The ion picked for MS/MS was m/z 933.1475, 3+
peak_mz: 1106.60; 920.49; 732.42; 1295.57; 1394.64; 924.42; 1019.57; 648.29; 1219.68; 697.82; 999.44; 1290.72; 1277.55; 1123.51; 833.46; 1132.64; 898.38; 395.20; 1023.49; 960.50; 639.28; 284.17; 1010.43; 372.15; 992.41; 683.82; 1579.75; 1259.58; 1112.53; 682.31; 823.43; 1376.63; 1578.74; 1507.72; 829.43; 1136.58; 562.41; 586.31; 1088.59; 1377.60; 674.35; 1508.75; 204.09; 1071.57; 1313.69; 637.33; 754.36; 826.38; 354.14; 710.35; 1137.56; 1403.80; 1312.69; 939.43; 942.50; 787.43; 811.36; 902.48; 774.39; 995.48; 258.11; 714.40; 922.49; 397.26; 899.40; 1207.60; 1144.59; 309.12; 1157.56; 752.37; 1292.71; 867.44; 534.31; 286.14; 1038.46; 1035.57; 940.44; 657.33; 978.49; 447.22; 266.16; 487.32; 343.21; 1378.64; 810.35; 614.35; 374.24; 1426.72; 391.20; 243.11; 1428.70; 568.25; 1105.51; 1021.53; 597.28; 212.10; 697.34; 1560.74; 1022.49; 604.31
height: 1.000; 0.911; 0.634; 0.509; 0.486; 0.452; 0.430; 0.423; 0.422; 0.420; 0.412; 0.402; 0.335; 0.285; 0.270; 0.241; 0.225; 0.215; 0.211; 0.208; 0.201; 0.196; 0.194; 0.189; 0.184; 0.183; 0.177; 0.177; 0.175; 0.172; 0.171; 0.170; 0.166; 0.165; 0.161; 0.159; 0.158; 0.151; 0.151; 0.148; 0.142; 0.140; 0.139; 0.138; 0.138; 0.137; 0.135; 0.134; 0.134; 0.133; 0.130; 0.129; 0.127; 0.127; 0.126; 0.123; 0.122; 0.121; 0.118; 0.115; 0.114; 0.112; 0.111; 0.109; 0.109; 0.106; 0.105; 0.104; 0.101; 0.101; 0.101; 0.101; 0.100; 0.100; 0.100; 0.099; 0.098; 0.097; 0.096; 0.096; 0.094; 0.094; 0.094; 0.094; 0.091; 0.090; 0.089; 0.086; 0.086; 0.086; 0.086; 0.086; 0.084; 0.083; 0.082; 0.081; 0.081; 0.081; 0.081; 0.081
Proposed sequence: EGANPGFHEAIGDVLALSVSTPTHLHK, 0.99
Theoretical neutral mass: 2796.4195 Da | Neutral mass: 2796.421 Da | Residues whose order the peaks leave open: E1-A3, P5-H8, E9-A10, G12-D13, P22-T23, H26-K27
Assigned peaks:
- y10, 1106.60
- y8, 920.49
- y6, 732.42
- b13, 1295.57
- b14, 1394.64
- y9, 1019.57
- b13(2+), 648.29
- y11, 1219.68
- b14(2+), 697.82
- y12, 1290.72
- b13-18, 1277.55
- b11, 1123.51
- y7, 833.46
- b13-18(2+), 639.28
- y2, 284.17
- b10, 1010.43
- b4, 372.15
- b10-18, 992.41
- b16 13C, 1579.75
- b14-18, 1376.63
- b16, 1578.74
- b15, 1507.72
- y10-18, 1088.59
- b14-17, 1377.60
- b15(2+), 754.36
- b4-18, 354.14
- y13, 1403.80
- y8-18, 902.48
- b3, 258.11
- y6-18, 714.40
- y3, 397.26
- y4, 534.31
- int(IGD), 286.14
- y2-18, 266.16
- b8, 810.35
- int(GAN), 243.11
- int(PGFHE), 568.25
- b11-18, 1105.51
- int(NP), 212.10
- b16-18, 1560.74

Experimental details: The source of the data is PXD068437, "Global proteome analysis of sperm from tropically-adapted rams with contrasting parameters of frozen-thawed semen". Species: Ovis aries. Sample details: strain: hair sheep. Digestion was done with trypsin. Instrument = Q Exactive Plus.